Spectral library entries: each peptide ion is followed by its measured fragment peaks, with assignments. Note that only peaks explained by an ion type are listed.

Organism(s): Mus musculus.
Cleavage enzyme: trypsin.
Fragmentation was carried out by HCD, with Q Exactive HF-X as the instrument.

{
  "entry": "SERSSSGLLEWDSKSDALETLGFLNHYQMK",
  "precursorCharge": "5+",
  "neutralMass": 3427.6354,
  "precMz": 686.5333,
  "productMz": [243.134,274.102,278.153,302.114,393.691,402.696,406.212,410.691,459.237,467.234,540.767,569.278,625.820,676.345,691.300,740.866,776.389,795.051,804.384,820.376,917.466,933.456,1046.510,1080.529,1120.530,1137.550,1232.594,1250.633,1347.619,1351.688,1434.658,1480.728],
  "RelativeIntensity": [11.6,2.6,8.8,2.6,3.2,5.3,3.4,3.1,4.2,4.9,5.8,37.8,12.8,18.6,45.1,12.5,26.9,12.3,100.0,17.8,28.9,17.4,25.2,9.3,4.5,35.3,4.8,6.9,4.5,5.1,2.7,2.9],
  "ion": ["internal-LE","internal-SDA","y2+","internal-WD","b8-H2O++","b8++","y3+","y6++","b9++","y7++","y8++","y4+","y10++","y11++","b7+","y12++","a8+","y20+++","b8+","y6+","b9+","y7+","b10+","y8+","y9-NH3+","y9+","b11+","y10+","b12+","y11+","b13+","y12+"]
}
How sure: confident, 99%

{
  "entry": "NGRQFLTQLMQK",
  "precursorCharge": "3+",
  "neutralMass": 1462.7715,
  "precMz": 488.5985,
  "productMz": [120.081,129.102,343.198,406.211,456.228,519.300,575.308,586.269,603.299,630.330,716.387,748.404,817.426],
  "RelativeIntensity": [100.0,12.2,3.5,4.0,3.9,4.2,3.4,2.7,9.6,2.7,3.2,7.0,1.0],
  "ion": ["imm. F","y1-H2O+","internal-LTQ","y3+","b4+","y4+","a5+","b5-NH3+","b5+","y5-NH3+","b6+","y6+","b7+"]
}
How sure: confident, 99%